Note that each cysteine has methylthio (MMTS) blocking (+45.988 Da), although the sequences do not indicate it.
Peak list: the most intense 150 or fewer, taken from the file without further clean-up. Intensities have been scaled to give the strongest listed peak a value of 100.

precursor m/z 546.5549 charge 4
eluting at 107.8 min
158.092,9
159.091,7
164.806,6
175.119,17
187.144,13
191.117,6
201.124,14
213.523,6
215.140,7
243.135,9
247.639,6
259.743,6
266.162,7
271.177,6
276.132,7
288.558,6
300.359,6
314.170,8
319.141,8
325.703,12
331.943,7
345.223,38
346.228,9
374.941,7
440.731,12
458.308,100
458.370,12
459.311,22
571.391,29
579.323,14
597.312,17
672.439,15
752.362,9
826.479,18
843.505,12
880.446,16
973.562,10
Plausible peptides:
  KHEALVSDLEAFGNTILGLR (confidence 90%)
Chemical formula: C97H159N27O30
Matched intensity: 77%
Cleavages seen: 10 of 19
Order not fixed by the main ion series: K1-H2, E3-L5, V6-D8, L9-A11, G13-N14, G18-L19
Marked peaks:
158.092: y1-NH3
175.119: y1
187.144: internal TI-CO
215.140: internal TI
243.135: internal LE
266.162: b2
271.177: y2-NH3
276.132: internal AFG
314.170: internal EAL
319.141: internal FGN
345.223: y3
346.228: y3 M+1
440.731: b8^2+
458.308: y4
459.311: y4 M+1
571.391: y5
579.323: b5
597.312: b11^2+
672.439: y6
826.479: y8-NH3
843.505: y8
880.446: b8

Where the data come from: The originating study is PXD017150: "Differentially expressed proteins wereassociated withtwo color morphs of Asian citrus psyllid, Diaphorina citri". The sample derives from Diaphorina citri. Digest: trypsin. Instrument used: Q Exactive.